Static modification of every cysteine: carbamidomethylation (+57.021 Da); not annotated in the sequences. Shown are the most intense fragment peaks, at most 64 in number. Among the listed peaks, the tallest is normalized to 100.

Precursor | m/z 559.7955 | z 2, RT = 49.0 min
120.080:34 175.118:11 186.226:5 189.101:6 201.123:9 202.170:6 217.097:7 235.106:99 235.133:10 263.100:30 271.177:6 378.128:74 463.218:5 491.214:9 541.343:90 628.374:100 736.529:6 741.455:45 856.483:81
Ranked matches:
  N[Deamidated]FDLSPGVLR (high)
Modifications: deamidation on N1
Precursor error: -0.3 ppm
Bond coverage: 5 of 9
Protein match: Large ribosomal subunit protein eL6 (rpl-6, P47991)
Residues: 13-22
Species: Caenorhabditis elegans
Observed mass: 1117.576 Da
Order not shown by the fragments: N1-F2, P6-L9
Identified fragments:
* 175.12 = y1
* 541.34 = y5
* 271.18 = y5^2+
* 628.37 = y6
* 741.46 = y7
* 856.48 = y8
* 263.10 = b2
* 378.13 = b3
* 491.21 = b4
* 235.11 = a2
* 463.22 = a4
* 201.12 = LS internal
* 120.08 = imm(F)

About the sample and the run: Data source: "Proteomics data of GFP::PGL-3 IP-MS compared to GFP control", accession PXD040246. Material from Caenorhabditis elegans was analysed. Sample details: material: embryos; treatment: heat stress (26 °C); extract: GFP-Trap immunoprecipitation. The protease here was trypsin. The instrument in this experiment was Orbitrap Exploris 480; ions were fragmented by HCD.